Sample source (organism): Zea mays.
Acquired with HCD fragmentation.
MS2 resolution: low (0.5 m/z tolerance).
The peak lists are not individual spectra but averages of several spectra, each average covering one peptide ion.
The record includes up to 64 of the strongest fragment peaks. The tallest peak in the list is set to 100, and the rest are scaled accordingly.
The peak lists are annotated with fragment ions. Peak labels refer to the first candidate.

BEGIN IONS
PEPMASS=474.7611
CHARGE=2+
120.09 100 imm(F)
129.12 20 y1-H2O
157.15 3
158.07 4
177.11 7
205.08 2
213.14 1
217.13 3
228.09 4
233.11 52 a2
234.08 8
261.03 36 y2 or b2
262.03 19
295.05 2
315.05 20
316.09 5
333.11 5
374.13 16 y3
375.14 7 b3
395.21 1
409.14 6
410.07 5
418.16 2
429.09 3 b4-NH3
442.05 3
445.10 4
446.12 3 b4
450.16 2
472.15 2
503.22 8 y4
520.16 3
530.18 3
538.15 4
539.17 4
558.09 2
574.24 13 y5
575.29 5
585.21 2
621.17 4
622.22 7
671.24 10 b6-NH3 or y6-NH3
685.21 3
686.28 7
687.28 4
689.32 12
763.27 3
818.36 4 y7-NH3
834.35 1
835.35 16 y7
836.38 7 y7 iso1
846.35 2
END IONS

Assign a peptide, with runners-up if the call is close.
LFNAEINK
P(correct): 98%
Also possible: nothing close

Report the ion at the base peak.
m/z: 120.09 | Ion: imm(F) | Description: the immonium ion of phenylalanine

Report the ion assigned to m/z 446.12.
m/z 446.12 is assigned as b4, that is, the first 4 residues (LFNA), charge 1+.

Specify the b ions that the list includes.
b3 and b4.

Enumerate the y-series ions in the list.
y3, y4, y5 and y7.